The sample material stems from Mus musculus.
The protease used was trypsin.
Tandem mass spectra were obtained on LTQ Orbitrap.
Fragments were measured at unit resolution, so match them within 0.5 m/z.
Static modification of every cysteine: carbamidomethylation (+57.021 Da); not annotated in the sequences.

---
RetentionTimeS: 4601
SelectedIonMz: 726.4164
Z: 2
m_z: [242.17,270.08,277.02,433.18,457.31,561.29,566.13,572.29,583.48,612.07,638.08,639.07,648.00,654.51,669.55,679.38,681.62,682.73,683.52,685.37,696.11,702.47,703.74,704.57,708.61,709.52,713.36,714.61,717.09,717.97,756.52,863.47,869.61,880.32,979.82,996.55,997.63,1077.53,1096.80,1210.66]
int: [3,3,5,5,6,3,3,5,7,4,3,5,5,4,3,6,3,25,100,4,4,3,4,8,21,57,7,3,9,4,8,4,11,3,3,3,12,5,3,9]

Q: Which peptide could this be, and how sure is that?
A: LQNVQIALDYLR(+6.02), probability 99%

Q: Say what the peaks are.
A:
457.31  y3 +YLR(+6.02)
572.29  y4 +D
685.37  y5 +L
756.52  y6 +A
869.61  y7 +I
997.63  y8 +Q
1096.80  y9 +V
1210.66  y10 +N
242.17  b2 +LQ
583.48  b5 +NVQ
566.13  b5-NH3
679.38  b6-NH3
863.47  b8-NH3
717.09  p-H2O++

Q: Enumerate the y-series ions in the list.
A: y3, y4, y5, y6, y7, y8, y9 and y10.

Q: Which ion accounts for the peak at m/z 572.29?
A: The annotation at m/z 572.29 is y4, which stands for the last 4 residues (DYLR), charge 1+.

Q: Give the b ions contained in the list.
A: b2 and b5.

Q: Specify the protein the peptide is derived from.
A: Plectin (Plec, Q9QXS1), residues 248 to 259.